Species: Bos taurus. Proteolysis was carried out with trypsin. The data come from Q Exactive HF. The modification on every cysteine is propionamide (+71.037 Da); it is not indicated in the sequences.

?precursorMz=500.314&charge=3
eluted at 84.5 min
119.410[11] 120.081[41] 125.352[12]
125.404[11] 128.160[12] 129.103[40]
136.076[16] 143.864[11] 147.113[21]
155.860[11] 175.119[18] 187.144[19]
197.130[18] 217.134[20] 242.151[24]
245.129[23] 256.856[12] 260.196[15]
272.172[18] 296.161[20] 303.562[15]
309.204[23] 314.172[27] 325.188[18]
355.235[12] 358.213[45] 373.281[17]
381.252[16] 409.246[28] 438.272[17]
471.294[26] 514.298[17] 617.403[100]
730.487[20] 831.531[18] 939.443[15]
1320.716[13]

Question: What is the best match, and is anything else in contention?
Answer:
- EALLQITIPFLLK 0.99

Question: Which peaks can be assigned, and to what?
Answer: 120.081 F immonium, 129.103 y1-H2O, 147.113 y1, 187.144 y3++, 217.134 internal PF-CO, 242.151 internal LQ, 245.129 internal PF, 260.196 y2, 296.161 b3-H2O, 309.204 y5++, 314.172 b3, 355.235 internal LLQ, 358.213 internal IPF, 373.281 y3, 409.246 b4-H2O, 471.294 internal IPFL, 617.403 y5, 730.487 y6, 831.531 y7